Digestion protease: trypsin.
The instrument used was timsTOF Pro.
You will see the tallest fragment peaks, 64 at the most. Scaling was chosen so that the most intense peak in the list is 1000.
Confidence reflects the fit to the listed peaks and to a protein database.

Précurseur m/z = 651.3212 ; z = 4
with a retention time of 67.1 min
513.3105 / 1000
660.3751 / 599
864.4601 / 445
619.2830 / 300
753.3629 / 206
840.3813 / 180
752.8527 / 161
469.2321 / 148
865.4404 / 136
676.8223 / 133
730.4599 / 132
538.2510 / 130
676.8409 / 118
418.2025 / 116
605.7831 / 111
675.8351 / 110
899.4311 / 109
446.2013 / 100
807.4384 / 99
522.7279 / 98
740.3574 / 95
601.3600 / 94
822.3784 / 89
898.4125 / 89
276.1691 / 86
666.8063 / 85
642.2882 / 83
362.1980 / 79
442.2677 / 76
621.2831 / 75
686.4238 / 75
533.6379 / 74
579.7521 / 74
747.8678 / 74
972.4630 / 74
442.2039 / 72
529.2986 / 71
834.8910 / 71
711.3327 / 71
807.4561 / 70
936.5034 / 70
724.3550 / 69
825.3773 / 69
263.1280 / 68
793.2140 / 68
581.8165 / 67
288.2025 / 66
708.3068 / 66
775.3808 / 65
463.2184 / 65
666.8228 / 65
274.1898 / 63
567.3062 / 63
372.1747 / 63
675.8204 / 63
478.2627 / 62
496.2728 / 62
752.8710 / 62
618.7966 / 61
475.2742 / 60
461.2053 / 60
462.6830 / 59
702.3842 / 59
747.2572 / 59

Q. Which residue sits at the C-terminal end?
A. R (arginine).

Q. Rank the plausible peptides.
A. HDLFTPEPHYIPGYAGFFPQLR, probability 0.99

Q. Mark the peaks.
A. 288.2025 (y2), 513.3105 (y4), 660.3751 (y5), 807.4561 (y6), 864.4601 (y7), 711.3327 (b6), 840.3813 (b7), 469.2321 (b8(2+)), 619.2830 (b10(2+)), 675.8204 (b11(2+)), 724.3550 (b12(2+)), 752.8710 (b13(2+)), 898.4125 (b16(2+)), 822.3784 (b7-H2O), 666.8228 (b11-H2O(2+)), 825.3773 (b14-H2O(2+)), 446.2013 (internal-PGYAG)

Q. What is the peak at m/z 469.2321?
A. m/z 469.2321 is identified as b8(2+), representing the first 8 residues (HDLFTPEP), charge 2+.

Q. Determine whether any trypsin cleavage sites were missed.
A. No missed sites.